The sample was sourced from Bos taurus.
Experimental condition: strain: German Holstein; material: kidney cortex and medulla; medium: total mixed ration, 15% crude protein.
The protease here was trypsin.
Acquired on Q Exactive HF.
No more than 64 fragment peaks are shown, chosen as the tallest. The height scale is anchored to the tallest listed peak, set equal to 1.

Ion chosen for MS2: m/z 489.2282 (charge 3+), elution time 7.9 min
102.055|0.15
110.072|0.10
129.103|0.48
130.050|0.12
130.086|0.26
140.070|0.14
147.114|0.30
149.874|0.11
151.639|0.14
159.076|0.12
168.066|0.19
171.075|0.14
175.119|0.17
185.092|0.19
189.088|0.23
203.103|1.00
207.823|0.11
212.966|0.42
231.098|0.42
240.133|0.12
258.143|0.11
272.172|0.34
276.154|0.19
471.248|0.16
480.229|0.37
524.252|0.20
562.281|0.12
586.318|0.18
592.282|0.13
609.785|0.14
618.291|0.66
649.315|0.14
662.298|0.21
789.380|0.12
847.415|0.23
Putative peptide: TESTAEGKEQEEK
Certainty: 99%
Precursor mass error: +3.3 ppm | Explained intensity: 56% | Bond coverage: 7 of 12 | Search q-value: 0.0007 | Protein: Matrin 3 (MATR3, A0AAA9TE63) | Organism: Bos taurus | Measured neutral mass: 1464.663 Da
What each peak is: imm E 102.055, y1-H2O 129.103, y1-NH3 130.086, y1 147.114, int(ST-H2O) 171.075, int(ST) 189.088, y3++ 203.103, b2 231.098, y2-H2O 258.143, y2 276.154, y9++ 524.252, y11++ 618.291, y5 662.298, y7 847.415